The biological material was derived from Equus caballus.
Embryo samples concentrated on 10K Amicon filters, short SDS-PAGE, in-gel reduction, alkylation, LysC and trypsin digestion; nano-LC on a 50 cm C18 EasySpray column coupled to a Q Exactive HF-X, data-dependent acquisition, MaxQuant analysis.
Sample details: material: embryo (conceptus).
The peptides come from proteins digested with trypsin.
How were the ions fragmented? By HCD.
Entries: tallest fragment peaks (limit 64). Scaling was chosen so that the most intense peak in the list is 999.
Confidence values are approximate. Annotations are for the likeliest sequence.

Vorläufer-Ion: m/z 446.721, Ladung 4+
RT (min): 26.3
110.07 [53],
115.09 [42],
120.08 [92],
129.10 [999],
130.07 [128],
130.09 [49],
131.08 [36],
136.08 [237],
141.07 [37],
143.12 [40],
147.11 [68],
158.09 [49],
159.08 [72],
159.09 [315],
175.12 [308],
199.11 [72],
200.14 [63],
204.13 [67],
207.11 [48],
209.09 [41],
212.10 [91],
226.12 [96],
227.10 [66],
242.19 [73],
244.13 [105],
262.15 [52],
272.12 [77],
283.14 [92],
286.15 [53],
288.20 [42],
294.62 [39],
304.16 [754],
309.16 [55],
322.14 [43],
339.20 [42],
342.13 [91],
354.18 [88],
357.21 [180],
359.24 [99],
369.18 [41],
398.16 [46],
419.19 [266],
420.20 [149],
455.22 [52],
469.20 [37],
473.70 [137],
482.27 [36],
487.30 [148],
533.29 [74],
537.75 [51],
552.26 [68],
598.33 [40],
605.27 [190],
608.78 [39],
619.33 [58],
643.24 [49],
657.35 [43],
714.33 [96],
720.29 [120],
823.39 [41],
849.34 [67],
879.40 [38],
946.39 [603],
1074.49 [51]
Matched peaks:
175.12 → y1
304.16 → y2
419.19 → y3
605.27 → y4
720.29 → y5
849.34 → y6
946.39 → y7
473.70 → y7^2
1074.49 → y8
537.75 → y8^2
608.78 → y10^2
714.33 → y12^2
242.19 → b2
357.21 → b3
158.09 → y1-NH3
286.15 → y2-H2O
294.62 → y4-NH3^2
339.20 → b3-H2O
199.11 → int(PE-CO)
200.14 → int(AK)
209.09 → int(PE-H2O)
212.10 → int(PN)
227.10 → int(PE)
244.13 → int(KD)
283.14 → int(PNA)
342.13 → int(PED)
354.18 → int(PNAA)
455.22 → int(KDPN)
482.27 → int(PNAAK)
643.24 → int(PEDWD)
159.09 → imm. W
Sequences that fit:
1) IKDPNAAKPEDWDER 99%
Mods: none
Monoisotopic mass: 1782.8537 Da
Explained intensity: 57%
Backbone bonds with an ion: 11 of 14
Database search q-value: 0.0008
Residues the ladder does not order: I1-K2, P4-N5